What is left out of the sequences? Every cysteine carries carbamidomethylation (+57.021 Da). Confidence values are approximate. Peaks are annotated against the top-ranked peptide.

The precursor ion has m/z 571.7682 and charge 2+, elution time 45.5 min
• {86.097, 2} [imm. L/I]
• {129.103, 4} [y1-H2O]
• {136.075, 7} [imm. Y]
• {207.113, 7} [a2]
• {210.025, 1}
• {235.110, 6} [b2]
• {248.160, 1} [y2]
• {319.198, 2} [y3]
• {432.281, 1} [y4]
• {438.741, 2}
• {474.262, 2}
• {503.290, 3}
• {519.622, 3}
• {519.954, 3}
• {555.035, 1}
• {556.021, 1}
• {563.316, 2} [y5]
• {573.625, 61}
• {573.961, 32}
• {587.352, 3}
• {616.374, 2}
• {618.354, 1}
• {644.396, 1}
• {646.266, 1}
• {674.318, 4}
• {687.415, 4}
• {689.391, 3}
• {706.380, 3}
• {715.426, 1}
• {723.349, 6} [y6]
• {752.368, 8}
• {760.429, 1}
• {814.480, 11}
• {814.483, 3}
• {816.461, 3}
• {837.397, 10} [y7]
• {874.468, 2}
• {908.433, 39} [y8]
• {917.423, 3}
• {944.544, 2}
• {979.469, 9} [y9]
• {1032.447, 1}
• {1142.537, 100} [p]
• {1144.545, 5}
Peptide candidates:
- YAANCMLATK | confident, 99%
Chemical formula: C48H79N13O15S2 | Theoretical neutral mass: 1141.5260 Da | Precursor mass error: -3.6 ppm | Share of listed intensity explained: 53% | Cleavages seen: 8 of 9 | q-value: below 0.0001 | Residues whose order the peaks leave open: T9-K10

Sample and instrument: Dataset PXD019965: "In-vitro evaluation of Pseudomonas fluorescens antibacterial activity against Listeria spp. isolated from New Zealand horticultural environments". organism=Pseudomonas fluorescens. Proteins were subjected to digestion with trypsin. For these measurements the instrument was TripleTOF 6600.